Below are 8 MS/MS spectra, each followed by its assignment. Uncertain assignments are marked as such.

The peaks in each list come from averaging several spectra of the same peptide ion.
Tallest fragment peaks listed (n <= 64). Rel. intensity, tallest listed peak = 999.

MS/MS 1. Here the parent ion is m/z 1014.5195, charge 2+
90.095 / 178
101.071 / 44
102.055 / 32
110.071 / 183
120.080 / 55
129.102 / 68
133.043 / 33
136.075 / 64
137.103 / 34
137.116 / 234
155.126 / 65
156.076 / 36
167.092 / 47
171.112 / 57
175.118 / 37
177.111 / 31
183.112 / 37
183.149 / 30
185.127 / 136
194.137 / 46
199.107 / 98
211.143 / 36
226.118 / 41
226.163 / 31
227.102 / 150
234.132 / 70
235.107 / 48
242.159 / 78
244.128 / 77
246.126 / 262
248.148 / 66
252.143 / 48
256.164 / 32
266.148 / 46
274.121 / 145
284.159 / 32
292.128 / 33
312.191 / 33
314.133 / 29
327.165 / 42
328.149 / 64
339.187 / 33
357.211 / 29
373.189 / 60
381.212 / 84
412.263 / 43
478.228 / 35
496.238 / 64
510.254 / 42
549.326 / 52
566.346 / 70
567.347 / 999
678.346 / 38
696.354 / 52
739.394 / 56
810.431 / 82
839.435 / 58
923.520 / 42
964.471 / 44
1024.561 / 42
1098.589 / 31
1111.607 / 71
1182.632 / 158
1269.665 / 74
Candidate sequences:
  YEPAKAWSASTVYVKGDR - toss-up, 55%
  LS[Propionyl]PEMVSASTLAGDPITAR[Propionyl] - long shot, 5%
  something else - toss-up, 40%
The evidence is split between these peptides.
Fragment ions for the leading candidate:
- 102.055: imm(E)
- 136.075: imm(Y)
- 175.118: y1+
- 1024.561: y9+
- 1182.632: y11+

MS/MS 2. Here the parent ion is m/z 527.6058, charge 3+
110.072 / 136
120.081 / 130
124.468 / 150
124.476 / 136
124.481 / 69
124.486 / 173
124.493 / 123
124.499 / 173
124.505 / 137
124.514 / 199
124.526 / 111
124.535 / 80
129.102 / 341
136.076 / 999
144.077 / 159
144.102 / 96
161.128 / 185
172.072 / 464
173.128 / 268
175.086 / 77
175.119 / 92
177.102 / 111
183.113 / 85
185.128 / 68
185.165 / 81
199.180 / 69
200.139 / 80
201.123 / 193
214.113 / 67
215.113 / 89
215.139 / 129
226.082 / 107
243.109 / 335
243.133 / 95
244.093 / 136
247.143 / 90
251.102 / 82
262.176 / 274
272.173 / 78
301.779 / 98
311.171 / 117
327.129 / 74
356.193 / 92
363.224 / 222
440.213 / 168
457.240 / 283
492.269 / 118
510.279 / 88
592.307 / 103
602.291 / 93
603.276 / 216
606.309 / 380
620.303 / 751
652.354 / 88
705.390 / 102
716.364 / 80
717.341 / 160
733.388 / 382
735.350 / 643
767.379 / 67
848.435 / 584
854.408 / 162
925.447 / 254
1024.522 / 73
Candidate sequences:
  [Carboxymethyl]-GGAIVTVASDAAHTPR - near certain, 99%
Calculated monoisotopic mass: 1579.7954 Da
Bonds covered: 10 of 15
Fragment ions:
- 110.072: imm(H)
- 175.119: y1+
- 226.082: b3-H2O+
- 244.093: b3+
- 272.173: y2+
- 356.193: y3-NH3+
- 492.269: y4-H2O+
- 510.279: y4+
- 652.354: y6+
- 733.388: y15++
- 767.379: y7+
- 854.408: y8+
- 925.447: y9+
- 1024.522: y10+

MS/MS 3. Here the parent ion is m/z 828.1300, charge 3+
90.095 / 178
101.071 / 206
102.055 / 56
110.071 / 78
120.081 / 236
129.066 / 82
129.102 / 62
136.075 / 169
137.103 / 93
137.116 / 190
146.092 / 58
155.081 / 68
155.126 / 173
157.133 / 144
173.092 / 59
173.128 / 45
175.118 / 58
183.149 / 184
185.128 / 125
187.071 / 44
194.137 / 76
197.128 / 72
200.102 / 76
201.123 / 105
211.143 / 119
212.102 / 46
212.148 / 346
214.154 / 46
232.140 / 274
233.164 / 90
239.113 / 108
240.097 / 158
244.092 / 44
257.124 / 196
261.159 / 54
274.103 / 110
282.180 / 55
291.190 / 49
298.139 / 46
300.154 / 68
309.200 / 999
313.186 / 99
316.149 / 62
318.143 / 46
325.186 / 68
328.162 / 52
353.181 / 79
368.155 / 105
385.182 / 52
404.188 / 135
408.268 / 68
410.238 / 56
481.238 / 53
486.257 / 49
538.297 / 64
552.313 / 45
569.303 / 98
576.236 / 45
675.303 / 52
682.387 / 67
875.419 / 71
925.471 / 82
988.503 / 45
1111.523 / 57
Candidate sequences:
  AIQQQIENPLAQQILSGELVPGK[Label:13C(6)15N(2)] - very likely, 90%
Calculated monoisotopic mass: 2481.3682 Da
Bonds covered: 9 of 22
Fragment ions:
- 101.071: imm(Q)
- 102.055: imm(E)
- 137.116: y1-H2O+
- 155.126: y1+
- 157.133: a2+
- 185.128: b2+
- 194.137: y2-H2O+
- 212.148: y2+
- 274.103: int. SGE
- 282.180: int. PLA
- 291.190: y3-H2O+
- 300.154: int. GEL
- 309.200: y3+
- 313.186: b3+
- 325.186: int. NPL
- 328.162: int. AQQ
- 385.182: int. QQQ
- 408.268: y4+
- 410.238: int. PLAQ
- 538.297: int. PLAQQ
- 569.303: b5+
- 682.387: b6+
- 925.471: b8+

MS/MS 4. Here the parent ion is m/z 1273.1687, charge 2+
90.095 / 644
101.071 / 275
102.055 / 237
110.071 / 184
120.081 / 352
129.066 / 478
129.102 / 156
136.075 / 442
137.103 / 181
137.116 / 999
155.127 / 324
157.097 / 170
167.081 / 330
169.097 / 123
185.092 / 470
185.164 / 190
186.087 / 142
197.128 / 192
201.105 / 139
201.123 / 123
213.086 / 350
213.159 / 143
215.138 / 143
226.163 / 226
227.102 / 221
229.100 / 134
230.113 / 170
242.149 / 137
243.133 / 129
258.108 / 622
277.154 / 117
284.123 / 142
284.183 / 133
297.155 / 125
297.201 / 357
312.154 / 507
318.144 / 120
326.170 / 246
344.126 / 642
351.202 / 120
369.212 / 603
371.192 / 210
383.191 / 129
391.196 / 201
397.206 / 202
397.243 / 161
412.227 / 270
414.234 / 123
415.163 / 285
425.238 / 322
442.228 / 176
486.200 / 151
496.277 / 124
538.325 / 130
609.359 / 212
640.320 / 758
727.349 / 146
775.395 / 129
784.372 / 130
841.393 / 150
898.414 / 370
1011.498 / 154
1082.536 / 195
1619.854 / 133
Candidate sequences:
  GAELANSFK[Label:13C(6)15N(2)]PDVIIALGGGSPMDAAK[Label:13C(6)15N(2)] - near certain, 99%
Calculated monoisotopic mass: 2544.3229 Da
Bonds covered: 16 of 25
Fragment ions:
- 101.071: a2+
- 102.055: imm(E)
- 120.081: imm(F)
- 129.066: b2+
- 137.116: y1-H2O+
- 155.127: y1+
- 226.163: y2+
- 230.113: a3+
- 242.149: int. ALG
- 258.108: b3+
- 297.201: y3+
- 312.154: int. PDV
- 344.126: int. PMD
- 371.192: b4+
- 412.227: y4+
- 414.234: a5+
- 415.163: int. PMDA
- 425.238: int. PDVI
- 442.228: b5+
- 486.200: int. PMDAA
- 538.325: int. PDVII
- 609.359: int. PDVIIA
- 640.320: y6+
- 727.349: y7+
- 784.372: y8+
- 841.393: y9+
- 898.414: y10+
- 1011.498: y11+
- 1082.536: y12+
- 1619.854: y17+

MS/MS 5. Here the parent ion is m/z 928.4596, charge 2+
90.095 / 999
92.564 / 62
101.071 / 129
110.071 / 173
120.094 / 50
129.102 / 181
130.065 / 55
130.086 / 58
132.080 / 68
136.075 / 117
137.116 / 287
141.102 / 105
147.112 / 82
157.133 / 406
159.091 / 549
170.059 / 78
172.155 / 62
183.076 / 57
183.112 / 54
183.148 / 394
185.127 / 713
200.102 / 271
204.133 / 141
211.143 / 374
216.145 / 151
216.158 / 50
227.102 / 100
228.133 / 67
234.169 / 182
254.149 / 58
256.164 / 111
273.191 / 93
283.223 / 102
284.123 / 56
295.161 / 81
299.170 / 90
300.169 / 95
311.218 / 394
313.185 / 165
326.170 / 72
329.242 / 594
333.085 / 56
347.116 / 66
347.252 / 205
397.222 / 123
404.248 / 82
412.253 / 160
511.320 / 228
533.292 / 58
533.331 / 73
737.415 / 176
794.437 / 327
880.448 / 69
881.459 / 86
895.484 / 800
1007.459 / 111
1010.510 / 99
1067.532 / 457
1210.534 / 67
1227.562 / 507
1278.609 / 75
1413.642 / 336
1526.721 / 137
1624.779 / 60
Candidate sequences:
  KPLWC[Carbamidomethyl]GDTGPE[Carbamidomethyl]VVQR[Carbamidomethyl] - toss-up, 40%
  KPLWC[Carbamidomethyl]GD[Carbamidomethyl]TGPEVVQR[Carbamidomethyl] - long shot, 15%
  something else - toss-up, 45%
The peaks do not settle the modification site.
Fragment ions for the leading candidate:
- 101.071: imm(Q)
- 159.091: imm(W)
- 880.448: y7-H2O+
- 881.459: y7-NH3+
- 1624.779: b14+

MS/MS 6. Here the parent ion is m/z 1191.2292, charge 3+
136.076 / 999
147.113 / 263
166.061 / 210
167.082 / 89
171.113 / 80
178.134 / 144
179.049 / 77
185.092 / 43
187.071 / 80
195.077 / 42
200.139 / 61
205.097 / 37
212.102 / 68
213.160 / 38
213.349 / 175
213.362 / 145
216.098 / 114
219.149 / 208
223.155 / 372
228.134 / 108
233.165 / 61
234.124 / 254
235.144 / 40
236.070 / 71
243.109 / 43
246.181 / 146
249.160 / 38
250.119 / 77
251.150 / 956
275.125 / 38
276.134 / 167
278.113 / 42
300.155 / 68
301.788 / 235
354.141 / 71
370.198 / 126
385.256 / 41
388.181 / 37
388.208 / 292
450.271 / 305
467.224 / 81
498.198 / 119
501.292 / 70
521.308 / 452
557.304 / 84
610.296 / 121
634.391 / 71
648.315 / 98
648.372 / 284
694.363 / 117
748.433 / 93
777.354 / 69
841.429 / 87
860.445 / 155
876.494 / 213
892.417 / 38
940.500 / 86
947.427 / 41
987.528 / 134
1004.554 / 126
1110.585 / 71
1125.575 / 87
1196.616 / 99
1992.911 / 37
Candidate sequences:
  LHHIWNVPFQM[Oxidation]QIGEY[Phospho]TNAAGQVFHGDIPR - toss-up, 45%
  LHHIWNVPFQM[Oxidation]QIGEYT[Phospho]NAAGQVFHGDIPR - toss-up, 40%
  something else - long shot, 15%
The peaks do not settle the modification site.
Fragment ions for the leading candidate:
- 136.076: imm(Y)
- 223.155: a2+
- 251.150: b2+
- 300.155: int. IGE
- 370.198: b3-H2O+
- 385.256: y3+
- 388.208: b3+
- 501.292: b4+
- 557.304: y5+
- 694.363: y6+
- 841.429: y7+
- 940.500: y8+
- 1125.575: y10+
- 1196.616: y11+

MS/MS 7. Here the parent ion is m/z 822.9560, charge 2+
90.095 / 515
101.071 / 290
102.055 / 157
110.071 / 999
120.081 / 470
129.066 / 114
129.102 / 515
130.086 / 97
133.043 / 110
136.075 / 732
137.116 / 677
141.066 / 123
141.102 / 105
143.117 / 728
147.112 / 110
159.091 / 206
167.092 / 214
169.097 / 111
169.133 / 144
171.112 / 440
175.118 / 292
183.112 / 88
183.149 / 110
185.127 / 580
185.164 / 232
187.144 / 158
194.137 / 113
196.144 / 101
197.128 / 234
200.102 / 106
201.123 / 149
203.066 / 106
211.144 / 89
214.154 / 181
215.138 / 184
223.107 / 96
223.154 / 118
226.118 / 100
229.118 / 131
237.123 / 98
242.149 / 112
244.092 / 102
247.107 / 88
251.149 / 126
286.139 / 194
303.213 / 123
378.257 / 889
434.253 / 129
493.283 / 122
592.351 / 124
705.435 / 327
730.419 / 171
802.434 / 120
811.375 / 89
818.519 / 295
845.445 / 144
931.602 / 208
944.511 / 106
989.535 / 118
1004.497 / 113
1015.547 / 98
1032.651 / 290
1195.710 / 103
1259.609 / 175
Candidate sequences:
  GLDSSYTLILVDGK[Label:13C(6)15N(2)]R - toss-up, 60%
  something else - toss-up, 40%
Fragment ions:
- 136.075: imm(Y)
- 143.117: a2+
- 171.112: b2+
- 175.118: y1+
- 286.139: b3+
- 1259.609: b12-H2O+

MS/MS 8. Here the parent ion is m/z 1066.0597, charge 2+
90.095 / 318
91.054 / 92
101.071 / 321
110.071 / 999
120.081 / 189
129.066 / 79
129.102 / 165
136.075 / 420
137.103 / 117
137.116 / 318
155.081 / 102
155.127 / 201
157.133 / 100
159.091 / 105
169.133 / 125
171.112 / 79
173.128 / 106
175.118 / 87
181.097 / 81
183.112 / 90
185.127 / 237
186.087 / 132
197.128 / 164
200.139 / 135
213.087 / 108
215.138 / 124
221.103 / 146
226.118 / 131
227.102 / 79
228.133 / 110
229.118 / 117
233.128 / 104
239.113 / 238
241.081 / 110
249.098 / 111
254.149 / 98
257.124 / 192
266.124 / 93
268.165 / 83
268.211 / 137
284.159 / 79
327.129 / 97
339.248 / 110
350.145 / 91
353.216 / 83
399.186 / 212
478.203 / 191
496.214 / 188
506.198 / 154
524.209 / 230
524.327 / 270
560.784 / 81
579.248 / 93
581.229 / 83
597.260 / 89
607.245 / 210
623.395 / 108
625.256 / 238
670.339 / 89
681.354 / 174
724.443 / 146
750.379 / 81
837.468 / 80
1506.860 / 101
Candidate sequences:
  EEQHTPVSDISALTVGQALK[Label:13C(6)15N(2)] - very likely, 90%
Calculated monoisotopic mass: 2130.1048 Da
Bonds covered: 8 of 19
Fragment ions:
- 101.071: imm(Q)
- 110.071: imm(H)
- 137.116: y1-H2O+
- 155.127: y1+
- 241.081: b2-H2O+
- 257.124: int. GQA
- 268.211: y2+
- 284.159: int. PVS
- 339.248: y3+
- 399.186: int. PVSD
- 496.214: a4+
- 506.198: b4-H2O+
- 524.209: b4+
- 524.327: y5+
- 597.260: a5+
- 607.245: b5-H2O+
- 623.395: y6+
- 625.256: b5+
- 724.443: y7+
- 1506.860: y15+

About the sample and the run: The biological source of the sample is Escherichia coli. Method used for fragmentation: HCD.